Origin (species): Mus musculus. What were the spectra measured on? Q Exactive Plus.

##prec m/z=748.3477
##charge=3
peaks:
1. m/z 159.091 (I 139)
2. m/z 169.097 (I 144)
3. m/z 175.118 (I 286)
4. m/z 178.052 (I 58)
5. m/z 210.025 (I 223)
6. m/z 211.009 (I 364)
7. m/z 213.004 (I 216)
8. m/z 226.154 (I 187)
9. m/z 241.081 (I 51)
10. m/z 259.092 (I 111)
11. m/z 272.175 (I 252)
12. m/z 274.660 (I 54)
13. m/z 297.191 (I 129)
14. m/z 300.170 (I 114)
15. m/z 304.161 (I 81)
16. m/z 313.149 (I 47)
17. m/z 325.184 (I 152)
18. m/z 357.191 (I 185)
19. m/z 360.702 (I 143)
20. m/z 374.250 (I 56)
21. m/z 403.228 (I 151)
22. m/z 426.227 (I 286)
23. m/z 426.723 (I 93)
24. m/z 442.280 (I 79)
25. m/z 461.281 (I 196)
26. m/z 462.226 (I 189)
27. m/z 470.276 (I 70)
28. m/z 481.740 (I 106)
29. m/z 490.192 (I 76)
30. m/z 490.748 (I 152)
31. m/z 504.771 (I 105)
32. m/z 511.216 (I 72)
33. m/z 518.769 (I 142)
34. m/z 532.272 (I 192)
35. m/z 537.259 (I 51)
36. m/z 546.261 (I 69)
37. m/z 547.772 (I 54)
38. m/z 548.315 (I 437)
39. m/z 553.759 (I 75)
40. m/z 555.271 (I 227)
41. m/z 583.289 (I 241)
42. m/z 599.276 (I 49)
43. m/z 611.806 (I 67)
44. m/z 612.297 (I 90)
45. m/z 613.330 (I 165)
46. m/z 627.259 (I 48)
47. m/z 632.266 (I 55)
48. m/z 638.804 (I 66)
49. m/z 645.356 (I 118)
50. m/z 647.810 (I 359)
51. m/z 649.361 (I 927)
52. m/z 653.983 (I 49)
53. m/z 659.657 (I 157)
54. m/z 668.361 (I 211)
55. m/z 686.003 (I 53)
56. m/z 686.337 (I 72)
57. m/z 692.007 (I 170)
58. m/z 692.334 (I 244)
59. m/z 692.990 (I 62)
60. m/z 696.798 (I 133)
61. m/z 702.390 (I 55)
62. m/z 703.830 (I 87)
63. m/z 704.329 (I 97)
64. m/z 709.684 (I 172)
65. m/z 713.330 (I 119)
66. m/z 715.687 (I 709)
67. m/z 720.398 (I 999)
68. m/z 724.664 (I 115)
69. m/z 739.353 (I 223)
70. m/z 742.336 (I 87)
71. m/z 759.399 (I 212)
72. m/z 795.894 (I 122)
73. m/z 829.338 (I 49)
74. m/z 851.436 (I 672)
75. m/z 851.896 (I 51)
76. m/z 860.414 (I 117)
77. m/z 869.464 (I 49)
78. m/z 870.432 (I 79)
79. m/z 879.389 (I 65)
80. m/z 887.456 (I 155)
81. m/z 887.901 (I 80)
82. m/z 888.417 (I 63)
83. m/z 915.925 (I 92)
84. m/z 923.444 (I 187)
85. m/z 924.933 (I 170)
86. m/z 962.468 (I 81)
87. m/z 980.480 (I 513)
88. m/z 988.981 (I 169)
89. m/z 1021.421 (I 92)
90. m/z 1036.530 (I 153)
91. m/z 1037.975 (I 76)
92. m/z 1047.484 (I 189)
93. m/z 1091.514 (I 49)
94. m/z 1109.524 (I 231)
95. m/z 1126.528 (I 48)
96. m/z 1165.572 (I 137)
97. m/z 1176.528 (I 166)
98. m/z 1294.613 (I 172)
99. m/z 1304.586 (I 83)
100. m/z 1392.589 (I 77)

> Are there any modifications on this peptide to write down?
Affirmative: phosphorylation on S8.

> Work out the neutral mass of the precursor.
2242.021 Da, from (m/z − 1.00728) × 3.

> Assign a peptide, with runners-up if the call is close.
APKEELAS(+79.97)DLEEMATSSAKR, 99%

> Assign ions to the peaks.
169.10 b2+; 175.12 y1+; 226.15 int PK; 241.08 int EE-H2O; 259.09 int EE; 274.66 y5++; 297.19 b3+; 325.18 y6++; 360.70 y7++; 374.25 y3+; 461.28 y4+; 462.23 b9-H3PO4++; 481.74 y9-H2O++; 490.75 y9++; 511.22 b9++; 518.77 b10-H3PO4++; 546.26 y10-H2O++; 548.32 y5+; 555.27 b5+; 583.29 b11-H3PO4++; 611.81 y11++; 612.30 y11++ isotope; 647.81 b12-H3PO4++; 649.36 y6+; 668.36 b6+; 696.80 b12++; 702.39 y7-H2O+; 703.83 y13-H3PO4++; 704.33 y13-H3PO4++ isotope; 713.33 b13-H3PO4++; 715.69 parent-H3PO4+++; 720.40 y7+; 724.66 y19+++; 739.35 y14-H3PO4++; 742.34 parent-H2O+++; 795.89 y15-H3PO4++; 851.44 y8+; 860.41 y16-H3PO4++; 923.44 b9-H3PO4+; 924.93 y17-H3PO4++; 962.47 y9-H2O+; 980.48 y9+; 988.98 y18-H3PO4++; 1021.42 b9+; 1036.53 b10-H3PO4+; 1037.98 y18++; 1091.51 y10-H2O+; 1109.52 y10+; 1165.57 b11-H3PO4+; 1294.61 b12-H3PO4+; 1392.59 b12+